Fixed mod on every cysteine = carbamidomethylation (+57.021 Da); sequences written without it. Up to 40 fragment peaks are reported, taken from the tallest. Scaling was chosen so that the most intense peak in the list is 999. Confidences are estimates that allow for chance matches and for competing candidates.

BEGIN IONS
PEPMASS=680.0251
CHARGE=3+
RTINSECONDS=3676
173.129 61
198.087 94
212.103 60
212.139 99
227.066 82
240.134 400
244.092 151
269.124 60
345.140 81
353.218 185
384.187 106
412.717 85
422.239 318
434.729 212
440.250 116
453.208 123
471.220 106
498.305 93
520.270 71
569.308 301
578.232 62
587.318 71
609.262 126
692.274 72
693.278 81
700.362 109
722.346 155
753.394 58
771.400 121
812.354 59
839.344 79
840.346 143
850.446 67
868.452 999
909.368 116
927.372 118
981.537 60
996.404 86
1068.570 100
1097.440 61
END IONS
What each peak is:
498.305	y_4
700.362	y_6
868.452	y_8
434.729	y_8++
981.537	y_9
1068.570	y_10
240.134	b_2
353.218	b_3
440.250	b_4
587.318	b_5
771.400	b_7
850.446	y_8-H2O
422.239	b_4-H2O
569.308	b_5-H2O
753.394	b_7-H2O
212.139	a_2
384.187	internal PSAQ
471.220	internal PSAQS
609.262	internal PASDTH
Best match: [Delta:H(2)C(2)]-VNLSFPSAQSLPASDTHLK
Posterior probability: 90%
Other contenders: none in contention
Error: +0.2 ppm
Intensity explained: 66%
Backbone bonds with an ion: 10 of 18
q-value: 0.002
Protein match: Pregnancy zone protein (Pzp, Q61838)
Location: 567-585
Species: Mus musculus
Observed mass: 2037.053 Da
Residues the ladder does not order: V1-N2, P6-S7, A8-Q9, P12-A13, S14-D15, T16-K19

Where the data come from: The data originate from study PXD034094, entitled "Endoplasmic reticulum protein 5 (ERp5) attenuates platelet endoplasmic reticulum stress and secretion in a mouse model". Sampled organism(s): Mus musculus. Sample details: genotype: wild type; material: platelet releasate; treatment: thrombin 0.5 U/ml; time: 5 min; sex: male. The protease here was trypsin. Instrument: Q Exactive HF, HCD.